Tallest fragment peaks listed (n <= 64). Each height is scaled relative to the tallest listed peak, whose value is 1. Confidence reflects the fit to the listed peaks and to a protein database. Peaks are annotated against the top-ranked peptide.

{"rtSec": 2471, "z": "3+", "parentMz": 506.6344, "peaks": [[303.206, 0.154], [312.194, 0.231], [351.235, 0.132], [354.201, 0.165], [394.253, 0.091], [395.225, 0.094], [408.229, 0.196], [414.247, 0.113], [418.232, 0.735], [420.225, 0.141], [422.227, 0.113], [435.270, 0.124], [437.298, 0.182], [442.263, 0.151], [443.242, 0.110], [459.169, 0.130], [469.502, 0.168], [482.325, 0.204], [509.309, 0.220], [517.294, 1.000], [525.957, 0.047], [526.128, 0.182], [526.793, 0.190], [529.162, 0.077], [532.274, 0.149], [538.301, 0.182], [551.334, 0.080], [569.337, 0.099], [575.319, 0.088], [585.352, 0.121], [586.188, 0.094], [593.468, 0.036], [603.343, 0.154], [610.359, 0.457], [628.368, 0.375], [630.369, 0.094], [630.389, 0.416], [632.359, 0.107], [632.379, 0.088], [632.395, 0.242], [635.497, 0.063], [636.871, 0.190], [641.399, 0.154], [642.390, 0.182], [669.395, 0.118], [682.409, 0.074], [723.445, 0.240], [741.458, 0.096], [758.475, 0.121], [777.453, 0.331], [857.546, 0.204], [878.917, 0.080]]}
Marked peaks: 303.206 is y_3, 312.194 is internal-TPL, 418.232 is y_4, 509.309 is b_5-H2O, 517.294 is y_5, 610.359 is b_6-H2O, 628.368 is b_6, 630.389 is y_6, 636.871 is b_12^2+, 723.445 is b_7-H2O, 741.458 is b_7, 777.453 is y_7
Candidates, best first:
1. SKTPLTIFLVN[Deamidated]GVK (very high, 99%)
Modifications: deamidation on N11 | Precursor mass error: -3.4 ppm | Share of listed intensity explained: 46% | Bonds covered: 7 of 13 | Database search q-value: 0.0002 | Species: Caulobacter vibrioides

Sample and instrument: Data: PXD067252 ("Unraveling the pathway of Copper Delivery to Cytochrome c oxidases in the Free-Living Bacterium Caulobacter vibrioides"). The sample is from Caulobacter vibrioides NA1000. Sample details: strain: NA1000; material: whole cells. The protease used was trypsin. Measured on timsTOF Pro.